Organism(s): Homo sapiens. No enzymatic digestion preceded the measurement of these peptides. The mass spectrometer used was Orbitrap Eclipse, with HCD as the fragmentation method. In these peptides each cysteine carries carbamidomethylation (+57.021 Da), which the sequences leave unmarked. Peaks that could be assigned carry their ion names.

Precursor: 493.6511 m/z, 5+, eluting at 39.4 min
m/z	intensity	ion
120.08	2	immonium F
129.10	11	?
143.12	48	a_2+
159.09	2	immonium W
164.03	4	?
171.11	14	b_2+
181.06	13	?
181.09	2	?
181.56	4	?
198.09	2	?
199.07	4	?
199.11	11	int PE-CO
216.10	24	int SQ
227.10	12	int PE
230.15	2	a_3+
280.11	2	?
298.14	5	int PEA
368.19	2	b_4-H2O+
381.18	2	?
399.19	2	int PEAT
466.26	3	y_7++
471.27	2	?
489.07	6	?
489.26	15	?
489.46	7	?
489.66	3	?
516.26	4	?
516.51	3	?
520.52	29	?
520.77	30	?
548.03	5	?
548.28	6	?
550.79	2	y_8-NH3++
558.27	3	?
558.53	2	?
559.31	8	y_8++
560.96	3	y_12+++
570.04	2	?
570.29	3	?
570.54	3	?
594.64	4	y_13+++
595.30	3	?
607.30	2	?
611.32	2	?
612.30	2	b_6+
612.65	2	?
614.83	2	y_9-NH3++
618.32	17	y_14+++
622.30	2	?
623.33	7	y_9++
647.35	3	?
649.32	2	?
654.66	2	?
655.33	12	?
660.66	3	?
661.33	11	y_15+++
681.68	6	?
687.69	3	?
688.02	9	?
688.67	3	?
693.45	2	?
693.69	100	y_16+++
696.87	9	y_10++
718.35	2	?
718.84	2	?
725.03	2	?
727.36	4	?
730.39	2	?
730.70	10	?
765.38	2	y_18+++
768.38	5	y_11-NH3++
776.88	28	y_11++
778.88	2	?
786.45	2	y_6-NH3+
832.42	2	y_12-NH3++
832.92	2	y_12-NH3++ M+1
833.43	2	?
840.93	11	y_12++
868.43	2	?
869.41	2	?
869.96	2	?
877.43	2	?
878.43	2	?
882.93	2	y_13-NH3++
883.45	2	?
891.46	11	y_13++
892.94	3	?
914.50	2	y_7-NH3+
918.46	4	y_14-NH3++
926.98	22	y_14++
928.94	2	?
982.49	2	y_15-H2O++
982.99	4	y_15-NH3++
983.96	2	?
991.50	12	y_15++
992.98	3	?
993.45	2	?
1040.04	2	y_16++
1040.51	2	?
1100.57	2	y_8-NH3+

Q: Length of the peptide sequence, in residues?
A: The peptide is 20 residues long.

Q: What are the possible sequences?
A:
1. AVSQPEATKCFQWQRNMRKV | confident

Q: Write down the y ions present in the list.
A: y7, y8, y9, y10, y11, y12, y13, y14, y15, y16 and y18.